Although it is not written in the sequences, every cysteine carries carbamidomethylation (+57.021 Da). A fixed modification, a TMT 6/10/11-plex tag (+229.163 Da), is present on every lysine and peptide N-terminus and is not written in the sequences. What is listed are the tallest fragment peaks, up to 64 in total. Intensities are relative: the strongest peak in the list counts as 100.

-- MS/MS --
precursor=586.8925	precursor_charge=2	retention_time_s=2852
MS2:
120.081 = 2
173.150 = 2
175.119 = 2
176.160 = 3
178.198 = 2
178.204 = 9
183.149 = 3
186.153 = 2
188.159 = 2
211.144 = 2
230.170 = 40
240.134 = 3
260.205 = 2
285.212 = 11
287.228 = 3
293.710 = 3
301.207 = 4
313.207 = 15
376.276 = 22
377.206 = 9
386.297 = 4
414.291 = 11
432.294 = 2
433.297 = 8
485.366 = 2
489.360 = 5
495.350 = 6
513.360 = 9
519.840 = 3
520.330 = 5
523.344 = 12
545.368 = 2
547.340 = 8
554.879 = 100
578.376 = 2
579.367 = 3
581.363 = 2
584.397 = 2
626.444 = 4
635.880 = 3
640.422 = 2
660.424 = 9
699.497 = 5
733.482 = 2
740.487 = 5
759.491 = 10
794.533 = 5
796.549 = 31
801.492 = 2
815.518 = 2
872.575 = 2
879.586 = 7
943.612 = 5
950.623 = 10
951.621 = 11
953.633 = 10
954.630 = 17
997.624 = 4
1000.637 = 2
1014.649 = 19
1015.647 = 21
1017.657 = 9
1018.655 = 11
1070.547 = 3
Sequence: ALVLNGK
How sure: 85%
Alternatives: none
Formula: C48[13C]8H99N11[15N]2O13
Calculated mass: 1171.7694 Da
Precursor mass error: +0.9 ppm
Backbone bonds with an ion: 6 of 6
Observed mass: 1171.770 Da
Order not fixed by the main ion series: none
Peak identities: tag ion (230.170) | b1 (301.207) | y1 (376.276) | a2 (386.297) | b2 (414.291) | y2 (433.297) | a3 (485.366) | b3-H2O (495.350) | b3 (513.360) | y3 (547.340) | parent-NH3^2 (578.376) | b4 (626.444) | y4 (660.424) | b5 (740.487) | y5 (759.491) | y6 (872.575)

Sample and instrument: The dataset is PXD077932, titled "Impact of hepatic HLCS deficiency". The biological source of the sample is Mus musculus. Sample conditions: run type: fraction series; material: liver; genotype: Hlcs floxed; time: 24 h fasted; tmt mix: eGFP-injected control and iCre-injected Hlcs liver knockout; fraction: 11. Digestion: trypsin. Precursors were fragmented using HCD; instrument: Orbitrap Fusion Lumos.